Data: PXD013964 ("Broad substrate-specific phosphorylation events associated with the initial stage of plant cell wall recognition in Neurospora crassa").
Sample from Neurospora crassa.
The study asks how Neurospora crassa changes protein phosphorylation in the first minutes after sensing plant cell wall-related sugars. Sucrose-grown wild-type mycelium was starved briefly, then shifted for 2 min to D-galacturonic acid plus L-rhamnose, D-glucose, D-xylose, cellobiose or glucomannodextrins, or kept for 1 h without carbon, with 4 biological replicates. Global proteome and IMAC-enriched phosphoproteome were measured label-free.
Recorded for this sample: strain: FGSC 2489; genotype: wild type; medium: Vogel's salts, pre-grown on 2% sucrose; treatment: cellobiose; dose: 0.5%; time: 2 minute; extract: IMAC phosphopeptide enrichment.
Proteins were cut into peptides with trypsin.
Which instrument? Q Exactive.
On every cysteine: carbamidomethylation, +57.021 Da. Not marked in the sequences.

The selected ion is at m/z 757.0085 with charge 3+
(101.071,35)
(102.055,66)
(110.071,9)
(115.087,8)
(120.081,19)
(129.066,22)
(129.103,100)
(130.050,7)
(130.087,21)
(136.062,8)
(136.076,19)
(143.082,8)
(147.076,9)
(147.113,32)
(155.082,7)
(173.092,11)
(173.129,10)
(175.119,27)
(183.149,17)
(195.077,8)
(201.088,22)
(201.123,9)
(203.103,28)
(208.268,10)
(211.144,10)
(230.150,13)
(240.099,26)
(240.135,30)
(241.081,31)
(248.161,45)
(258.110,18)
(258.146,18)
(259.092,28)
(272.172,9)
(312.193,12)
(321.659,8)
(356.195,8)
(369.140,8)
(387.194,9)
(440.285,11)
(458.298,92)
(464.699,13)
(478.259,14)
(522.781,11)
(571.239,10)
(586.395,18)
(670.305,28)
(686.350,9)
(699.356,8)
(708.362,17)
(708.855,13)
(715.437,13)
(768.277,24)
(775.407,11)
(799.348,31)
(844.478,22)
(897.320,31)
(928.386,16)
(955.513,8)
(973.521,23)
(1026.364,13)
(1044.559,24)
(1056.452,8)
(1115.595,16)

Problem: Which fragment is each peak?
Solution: 147.113 [y1 +K]; 248.161 [y2 +T]; 458.298 [y4 +PI]; 586.395 [y5 +K]; 715.437 [y6 +E]; 844.478 [y7 +E]; 973.521 [y8 +E]; 1044.559 [y9 +A]; 522.781 [y9^2]; 1115.595 [y10 +A]; 258.146 [b2 +KE]; 768.277 [b6]; 897.320 [b7 +E]; 1026.364 [b8 +E]; 129.103 [y1-18]; 130.087 [y1-17]; 440.285 [y4-18]; 955.513 [y8-18]; 478.259 [y8-18^2]; 240.135 [b2-18]; 571.239 [b5-98]; 670.305 [b6-98]; 799.348 [b7-98]; 928.386 [b8-98]; 464.699 [b8-98^2]; 1056.452 [b9-98]; 230.150 [a2]; 115.087 [int(AA-28)]; 143.082 [int(AA)]; 173.092 [int(AE-28)]; 183.149 [int(PI-28)]; 201.088 [int(AE)]; 211.144 [int(PI)]; 240.099 [int(EQ-18)]; 241.081 [int(EE-18)]; 258.110 [int(EQ)]; 259.092 [int(EE)]; 312.193 [int(PIT)]; 101.071 [immonium Q]; 102.055 [immonium E]

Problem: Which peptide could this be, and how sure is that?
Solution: KEES[Phospho]DVEEQAAEEEKPITK, probability 99%